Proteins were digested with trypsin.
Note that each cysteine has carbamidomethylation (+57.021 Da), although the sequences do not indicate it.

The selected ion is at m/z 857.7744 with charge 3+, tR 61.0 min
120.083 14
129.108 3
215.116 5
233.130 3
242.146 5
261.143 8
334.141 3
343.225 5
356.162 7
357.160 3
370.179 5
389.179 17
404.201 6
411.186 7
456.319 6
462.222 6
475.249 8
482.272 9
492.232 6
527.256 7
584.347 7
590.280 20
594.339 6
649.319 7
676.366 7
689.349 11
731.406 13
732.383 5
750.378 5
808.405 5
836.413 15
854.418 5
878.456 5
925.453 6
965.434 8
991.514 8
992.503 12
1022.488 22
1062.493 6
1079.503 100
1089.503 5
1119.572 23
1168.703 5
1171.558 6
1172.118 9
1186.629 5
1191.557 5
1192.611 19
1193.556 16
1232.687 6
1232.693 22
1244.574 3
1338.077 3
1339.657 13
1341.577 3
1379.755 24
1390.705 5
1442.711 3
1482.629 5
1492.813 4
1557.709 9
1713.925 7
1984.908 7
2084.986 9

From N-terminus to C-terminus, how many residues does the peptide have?
23 residues.

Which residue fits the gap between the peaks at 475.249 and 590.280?
With a residue mass of 115.027, aspartate (D) matches the gap of 115.031.

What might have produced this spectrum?
KLTLQM(ox)PYQLFIGGEFVDAEGAK (99%)

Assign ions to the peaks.
475.249: y5
590.280: y6
689.349: y7
836.413: y8
1022.488: y10
1079.503: y11
1339.657: y13
456.319: b4
731.406: b6
991.514: b8
1119.572: b9
1232.687: b10
1379.755: b11
1492.813: b12
1062.493: y11-17
334.141: internal GEF
120.083: Imm-F

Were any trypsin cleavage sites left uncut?
1 left uncut: after K1.